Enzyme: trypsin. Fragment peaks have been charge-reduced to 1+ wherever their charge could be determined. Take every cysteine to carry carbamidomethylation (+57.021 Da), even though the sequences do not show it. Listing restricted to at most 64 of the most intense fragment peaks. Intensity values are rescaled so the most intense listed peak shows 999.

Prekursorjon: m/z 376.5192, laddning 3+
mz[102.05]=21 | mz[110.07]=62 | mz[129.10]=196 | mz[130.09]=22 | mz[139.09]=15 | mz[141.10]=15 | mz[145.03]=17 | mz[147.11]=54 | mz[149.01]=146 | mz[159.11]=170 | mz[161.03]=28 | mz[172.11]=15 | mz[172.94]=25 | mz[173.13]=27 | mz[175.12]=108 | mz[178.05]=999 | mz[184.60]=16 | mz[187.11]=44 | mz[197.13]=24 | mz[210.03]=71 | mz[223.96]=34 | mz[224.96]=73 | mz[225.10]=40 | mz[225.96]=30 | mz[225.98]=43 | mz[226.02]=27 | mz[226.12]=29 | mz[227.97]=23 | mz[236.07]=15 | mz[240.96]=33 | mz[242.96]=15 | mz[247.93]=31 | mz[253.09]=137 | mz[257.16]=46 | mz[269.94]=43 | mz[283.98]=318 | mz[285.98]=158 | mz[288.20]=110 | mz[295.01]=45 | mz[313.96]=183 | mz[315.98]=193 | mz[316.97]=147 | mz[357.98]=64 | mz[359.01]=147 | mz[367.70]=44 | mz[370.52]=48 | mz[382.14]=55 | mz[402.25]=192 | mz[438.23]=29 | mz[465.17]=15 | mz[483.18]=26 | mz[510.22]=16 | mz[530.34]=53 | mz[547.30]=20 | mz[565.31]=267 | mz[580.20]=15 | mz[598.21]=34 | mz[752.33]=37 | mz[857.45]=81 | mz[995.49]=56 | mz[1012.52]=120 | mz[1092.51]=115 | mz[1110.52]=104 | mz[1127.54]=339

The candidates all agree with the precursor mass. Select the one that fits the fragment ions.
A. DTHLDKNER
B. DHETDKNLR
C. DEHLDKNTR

B, which is DHETDKNLR. b and y ions with a match: 2 for A, 10 for B and 3 for C.

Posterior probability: 99%
Annotation:
mz,ion
175.12,y1
288.20,y2
402.25,y3
530.34,y4
438.23,y7^2
1012.52,y8
253.09,b2
382.14,b3
483.18,b4
598.21,b5
257.16,y4-NH3^2
857.45,y7-H2O
995.49,y8-NH3
465.17,b4-H2O
580.20,b5-H2O
225.10,a2
370.52,precursor-H2O^3
1127.54,precursor
102.05,imm. E
110.07,imm. H